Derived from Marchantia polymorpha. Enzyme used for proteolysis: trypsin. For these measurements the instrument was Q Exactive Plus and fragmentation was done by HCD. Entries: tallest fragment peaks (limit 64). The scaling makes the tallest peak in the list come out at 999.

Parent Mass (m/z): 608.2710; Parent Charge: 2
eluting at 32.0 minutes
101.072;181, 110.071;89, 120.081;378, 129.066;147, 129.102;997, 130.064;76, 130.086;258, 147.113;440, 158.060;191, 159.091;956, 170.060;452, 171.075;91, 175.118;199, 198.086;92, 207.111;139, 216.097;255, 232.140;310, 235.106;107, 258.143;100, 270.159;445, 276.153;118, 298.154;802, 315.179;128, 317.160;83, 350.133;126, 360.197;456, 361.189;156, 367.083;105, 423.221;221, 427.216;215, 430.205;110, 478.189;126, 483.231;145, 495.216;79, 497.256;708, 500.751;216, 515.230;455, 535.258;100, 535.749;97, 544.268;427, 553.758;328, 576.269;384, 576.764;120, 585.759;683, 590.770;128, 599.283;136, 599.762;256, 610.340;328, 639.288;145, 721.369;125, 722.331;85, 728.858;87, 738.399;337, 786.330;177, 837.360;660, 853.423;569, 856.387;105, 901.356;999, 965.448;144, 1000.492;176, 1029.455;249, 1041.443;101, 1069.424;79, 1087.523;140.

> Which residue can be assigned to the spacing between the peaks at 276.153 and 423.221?
They sit 147.068 apart, and that matches phenylalanine (F) (residue mass 147.068).

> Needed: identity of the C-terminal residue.
Lysine (K)

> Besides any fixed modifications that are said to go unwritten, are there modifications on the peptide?
Yes, it is modified: oxidation on M4.

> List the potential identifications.
1. WKDM(ox)SEFEK: near certain

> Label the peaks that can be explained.
Imm-F (120.081), y1-H2O (129.102), y1-NH3 (130.086), y1 (147.113), Imm-W (159.091), y2-H2O (258.143), y2 (276.153), b2-NH3 (298.154), b2 (315.179), y3 (423.221), b3 (430.205), y8-CH4SO^2+ (483.231), y8^2+ (515.230), prec-CH4SO^2+ (576.269), prec-NH3^2+ (599.762), y5 (639.288), y6-CH4SO (722.331), y6 (786.330), y7-CH4SO (837.360), y7 (901.356), y8-CH4SO (965.448), y8 (1029.455), b8 (1069.424)
Probably mixed in: GASFDQLHQGR/2 at m/z 608.30, with b2 (129.066), y1 (175.118), b3 (216.097), y2 (232.140), y3 (360.197), b5 (478.189), y4 (497.256), y5 (610.340), y6 (738.399), y7 (853.423), b8 (856.387), y8 (1000.492), y9 (1087.523)